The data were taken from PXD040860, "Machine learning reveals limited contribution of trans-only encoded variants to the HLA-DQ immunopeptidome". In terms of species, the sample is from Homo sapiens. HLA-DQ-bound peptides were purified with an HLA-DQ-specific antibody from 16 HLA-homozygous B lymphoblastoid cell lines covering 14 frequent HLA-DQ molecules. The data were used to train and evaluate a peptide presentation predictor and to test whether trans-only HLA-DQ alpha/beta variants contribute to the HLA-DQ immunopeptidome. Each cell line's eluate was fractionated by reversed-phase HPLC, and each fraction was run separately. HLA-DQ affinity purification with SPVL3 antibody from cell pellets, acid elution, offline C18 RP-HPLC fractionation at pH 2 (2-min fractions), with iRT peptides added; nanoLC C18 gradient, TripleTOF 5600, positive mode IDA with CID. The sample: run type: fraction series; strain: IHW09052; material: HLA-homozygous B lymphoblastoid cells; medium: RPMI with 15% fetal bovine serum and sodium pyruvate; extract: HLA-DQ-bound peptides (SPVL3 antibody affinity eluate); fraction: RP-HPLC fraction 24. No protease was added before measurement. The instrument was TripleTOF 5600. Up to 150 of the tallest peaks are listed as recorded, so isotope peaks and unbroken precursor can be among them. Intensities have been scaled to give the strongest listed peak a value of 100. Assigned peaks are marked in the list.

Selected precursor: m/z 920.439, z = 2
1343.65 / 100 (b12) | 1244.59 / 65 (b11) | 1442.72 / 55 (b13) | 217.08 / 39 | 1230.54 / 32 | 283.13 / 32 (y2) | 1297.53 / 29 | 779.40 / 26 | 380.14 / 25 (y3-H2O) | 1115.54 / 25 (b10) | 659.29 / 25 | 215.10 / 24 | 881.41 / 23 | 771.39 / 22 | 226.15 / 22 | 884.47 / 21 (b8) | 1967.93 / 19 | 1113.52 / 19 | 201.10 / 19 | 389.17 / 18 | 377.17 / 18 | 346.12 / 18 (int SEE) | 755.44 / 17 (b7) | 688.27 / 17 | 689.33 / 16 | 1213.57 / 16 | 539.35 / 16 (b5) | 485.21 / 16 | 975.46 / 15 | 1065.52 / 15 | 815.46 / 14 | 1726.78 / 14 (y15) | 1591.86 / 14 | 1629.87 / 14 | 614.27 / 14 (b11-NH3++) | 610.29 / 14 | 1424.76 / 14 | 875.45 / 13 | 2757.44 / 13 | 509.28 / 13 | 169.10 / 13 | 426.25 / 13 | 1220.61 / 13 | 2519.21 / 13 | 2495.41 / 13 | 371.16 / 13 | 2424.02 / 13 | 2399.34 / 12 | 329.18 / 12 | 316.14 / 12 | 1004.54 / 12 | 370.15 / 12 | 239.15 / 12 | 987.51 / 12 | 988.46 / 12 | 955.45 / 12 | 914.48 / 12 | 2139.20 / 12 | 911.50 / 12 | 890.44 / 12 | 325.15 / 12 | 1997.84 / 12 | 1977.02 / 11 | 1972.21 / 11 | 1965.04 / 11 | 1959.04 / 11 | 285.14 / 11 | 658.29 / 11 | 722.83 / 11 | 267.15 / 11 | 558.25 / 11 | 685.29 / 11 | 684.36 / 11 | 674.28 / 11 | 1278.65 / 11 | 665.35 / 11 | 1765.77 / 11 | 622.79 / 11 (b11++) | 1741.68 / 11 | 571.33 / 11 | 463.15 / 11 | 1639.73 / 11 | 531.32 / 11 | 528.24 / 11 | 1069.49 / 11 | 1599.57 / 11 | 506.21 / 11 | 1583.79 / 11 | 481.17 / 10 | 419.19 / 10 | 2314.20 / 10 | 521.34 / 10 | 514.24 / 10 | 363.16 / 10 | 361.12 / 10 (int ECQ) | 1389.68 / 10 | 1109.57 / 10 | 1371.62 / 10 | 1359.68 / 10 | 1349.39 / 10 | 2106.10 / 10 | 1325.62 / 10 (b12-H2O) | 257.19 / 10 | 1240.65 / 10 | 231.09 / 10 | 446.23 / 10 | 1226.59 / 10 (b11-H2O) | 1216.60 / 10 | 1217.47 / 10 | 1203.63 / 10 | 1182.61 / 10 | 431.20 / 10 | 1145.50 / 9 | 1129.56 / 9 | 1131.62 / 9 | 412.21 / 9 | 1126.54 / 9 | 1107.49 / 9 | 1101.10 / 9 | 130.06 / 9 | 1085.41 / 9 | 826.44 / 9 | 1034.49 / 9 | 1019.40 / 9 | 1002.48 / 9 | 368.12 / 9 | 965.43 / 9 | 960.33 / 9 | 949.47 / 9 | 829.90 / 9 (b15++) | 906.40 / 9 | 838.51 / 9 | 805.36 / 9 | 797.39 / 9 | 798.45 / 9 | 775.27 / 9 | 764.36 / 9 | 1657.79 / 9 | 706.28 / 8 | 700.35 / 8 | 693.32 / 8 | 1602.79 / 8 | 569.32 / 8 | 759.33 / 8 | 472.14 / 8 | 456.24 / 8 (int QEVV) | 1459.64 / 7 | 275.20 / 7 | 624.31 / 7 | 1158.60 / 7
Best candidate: LPKSLSEECQEVVDTY (near certain)
Mods: none
Calculated mass: 1838.8608 Da
Protein match: Prosaposin (PSAP, P07602)
Species: Homo sapiens
Neutral mass: 1838.863 Da